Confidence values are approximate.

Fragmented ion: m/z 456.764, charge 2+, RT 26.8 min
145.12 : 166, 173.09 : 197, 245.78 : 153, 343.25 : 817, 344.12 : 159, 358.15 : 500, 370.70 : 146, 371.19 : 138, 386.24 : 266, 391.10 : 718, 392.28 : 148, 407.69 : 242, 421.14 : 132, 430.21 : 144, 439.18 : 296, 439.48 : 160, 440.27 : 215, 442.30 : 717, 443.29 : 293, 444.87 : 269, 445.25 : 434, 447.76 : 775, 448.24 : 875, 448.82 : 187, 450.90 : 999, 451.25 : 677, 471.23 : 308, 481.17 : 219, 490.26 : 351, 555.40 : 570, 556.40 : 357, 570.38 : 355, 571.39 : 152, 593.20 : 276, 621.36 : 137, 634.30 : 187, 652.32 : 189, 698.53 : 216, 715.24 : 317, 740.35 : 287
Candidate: TAGQIVPAR - 99%
Modifications: none | Chemical formula: C39H69N13O12 | Matched intensity: 38% | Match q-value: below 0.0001 | Protein: Inosine triphosphate pyrophosphatase (AB1Y20_000630, A0AB34K9L4) | Protein positions: 169-177 | Measured neutral mass: 911.513 Da | Residues whose order the peaks leave open: T1-A2, G3-Q4, P7-R9
Peaks accounted for:
145.12 : 166 <a2>, 173.09 : 197 <b2>, 245.78 : 153 <?>, 343.25 : 817 <y3>, 344.12 : 159 <?>, 358.15 : 500 <b4>, 370.70 : 146 <y7++>, 371.19 : 138 <?>, 386.24 : 266 <?>, 391.10 : 718 <?>, 392.28 : 148 <?>, 407.69 : 242 <?>, 421.14 : 132 <?>, 430.21 : 144 <?>, 439.18 : 296 <?>, 439.48 : 160 <?>, 440.27 : 215 <?>, 442.30 : 717 <y4>, 443.29 : 293 <y4 isotope>, 444.87 : 269 <?>, 445.25 : 434 <?>, 447.76 : 775 <prec-H2O++>, 448.24 : 875 <?>, 448.82 : 187 <?>, 450.90 : 999 <?>, 451.25 : 677 <?>, 471.23 : 308 <b5>, 481.17 : 219 <?>, 490.26 : 351 <?>, 555.40 : 570 <y5>, 556.40 : 357 <?>, 570.38 : 355 <b6>, 571.39 : 152 <b6 isotope>, 593.20 : 276 <?>, 621.36 : 137 <?>, 634.30 : 187 <?>, 652.32 : 189 <?>, 698.53 : 216 <?>, 715.24 : 317 <?>, 740.35 : 287 <y7>

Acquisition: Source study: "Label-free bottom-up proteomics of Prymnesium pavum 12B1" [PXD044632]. Organism of origin: Prymnesium parvum. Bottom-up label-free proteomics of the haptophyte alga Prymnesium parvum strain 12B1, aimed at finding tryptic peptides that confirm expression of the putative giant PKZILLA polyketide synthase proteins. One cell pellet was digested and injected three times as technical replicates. The proteins were cleaved with trypsin. For these measurements the instrument was Orbitrap Fusion and fragmentation was done by CID. Fragment masses are of low resolution, good to about 0.5 m/z.